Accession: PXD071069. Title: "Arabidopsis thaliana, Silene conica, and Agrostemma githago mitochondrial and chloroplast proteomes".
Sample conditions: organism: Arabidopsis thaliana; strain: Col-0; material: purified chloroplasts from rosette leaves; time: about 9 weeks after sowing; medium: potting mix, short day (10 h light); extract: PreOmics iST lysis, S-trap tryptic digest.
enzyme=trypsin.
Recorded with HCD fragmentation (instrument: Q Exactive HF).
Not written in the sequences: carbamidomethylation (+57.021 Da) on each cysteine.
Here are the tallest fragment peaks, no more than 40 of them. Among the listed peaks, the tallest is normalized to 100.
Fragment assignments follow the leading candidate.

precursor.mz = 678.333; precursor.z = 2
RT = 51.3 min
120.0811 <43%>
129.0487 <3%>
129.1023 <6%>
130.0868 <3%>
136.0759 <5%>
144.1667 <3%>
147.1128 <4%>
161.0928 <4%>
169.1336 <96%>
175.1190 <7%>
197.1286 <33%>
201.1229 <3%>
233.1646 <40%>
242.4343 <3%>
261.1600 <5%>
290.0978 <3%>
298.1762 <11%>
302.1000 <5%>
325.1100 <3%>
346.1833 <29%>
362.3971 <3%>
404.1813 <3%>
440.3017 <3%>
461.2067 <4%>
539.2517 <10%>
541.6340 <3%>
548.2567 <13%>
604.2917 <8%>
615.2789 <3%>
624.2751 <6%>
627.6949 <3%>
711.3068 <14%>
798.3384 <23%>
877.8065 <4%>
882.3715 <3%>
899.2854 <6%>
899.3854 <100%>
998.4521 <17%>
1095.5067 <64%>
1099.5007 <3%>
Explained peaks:
175.1190 → y1
346.1833 → y3
461.2067 → y4
624.2751 → y5
711.3068 → y6
798.3384 → y7
899.3854 → y8
998.4521 → y9
1095.5067 → y10
548.2567 → y10^2
261.1600 → b2
539.2517 → y10-H2O^2
233.1646 → a2
169.1336 → int(PV-CO)
197.1286 → int(PV)
201.1229 → int(VT)
298.1762 → int(PVT)
120.0811 → imm. F
136.0759 → imm. Y
Suggested sequence: FIPVTSSYDGNR [near certain, 99%]
Formula: C60H90N16O20
Theoretical neutral mass: 1354.6517 Da
Share of listed intensity explained: 87%
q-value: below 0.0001
Precursor neutral mass: 1354.651 Da
Order taken from the database: F1-I2, G10-N11